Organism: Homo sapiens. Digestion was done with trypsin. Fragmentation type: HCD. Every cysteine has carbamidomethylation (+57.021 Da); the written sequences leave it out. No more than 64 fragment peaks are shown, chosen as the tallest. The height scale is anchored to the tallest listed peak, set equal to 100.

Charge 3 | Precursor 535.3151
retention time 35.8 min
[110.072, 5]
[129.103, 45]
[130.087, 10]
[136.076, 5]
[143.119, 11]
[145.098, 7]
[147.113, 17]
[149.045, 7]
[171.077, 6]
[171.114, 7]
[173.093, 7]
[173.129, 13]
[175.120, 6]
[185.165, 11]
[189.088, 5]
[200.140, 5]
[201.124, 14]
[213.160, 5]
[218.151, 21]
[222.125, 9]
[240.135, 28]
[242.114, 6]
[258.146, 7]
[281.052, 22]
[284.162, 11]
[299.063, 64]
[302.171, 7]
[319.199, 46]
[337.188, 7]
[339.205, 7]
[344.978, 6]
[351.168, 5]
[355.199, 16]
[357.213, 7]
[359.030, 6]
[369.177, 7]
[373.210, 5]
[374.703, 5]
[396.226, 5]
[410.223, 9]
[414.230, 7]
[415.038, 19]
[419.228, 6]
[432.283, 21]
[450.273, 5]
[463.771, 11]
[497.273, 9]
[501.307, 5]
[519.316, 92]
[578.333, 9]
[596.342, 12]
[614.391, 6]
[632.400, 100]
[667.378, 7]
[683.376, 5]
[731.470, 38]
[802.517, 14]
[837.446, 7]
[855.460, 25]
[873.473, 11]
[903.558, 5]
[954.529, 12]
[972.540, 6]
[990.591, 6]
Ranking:
1. EKEKVSTAVLSITAK (firm, 99%)
Error: +2.6 ppm; Protein match: 26S proteasome non-ATPase regulatory subunit 1 (PSMD1, Q99460); Protein positions: 824-838; Measured neutral mass: 1602.923 Da; Residues the ladder does not order: E1-K2, E3-V5, T7-A8
Annotated peaks: 129.103 [y1-H2O] | 130.087 [y1-NH3] | 143.119 [internal AV-CO] | 145.098 [internal TA-CO] | 147.113 [y1] | 171.077 [internal ST-H2O] | 171.114 [internal AV] | 173.093 [internal TA] | 185.165 [internal VL-CO] | 189.088 [internal ST] | 200.140 [y2-H2O] | 201.124 [y2-NH3] | 213.160 [internal VL] | 218.151 [y2] | 240.135 [b2-H2O] | 258.146 [b2] | 302.171 [y3-NH3] | 319.199 [y3] | 339.205 [internal EKV-H2O] | 357.213 [internal EKV] | 369.177 [b3-H2O] | 373.210 [internal SITA] | 432.283 [y4] | 497.273 [b4-H2O] | 501.307 [y5-H2O] | 519.316 [y5] | 596.342 [b5-H2O] | 614.391 [y6-H2O] | 632.400 [y6] | 683.376 [b6-H2O] | 731.470 [y7] | 855.460 [b8-H2O] | 873.473 [b8] | 903.558 [y9] | 954.529 [b9-H2O] | 972.540 [b9] | 990.591 [y10]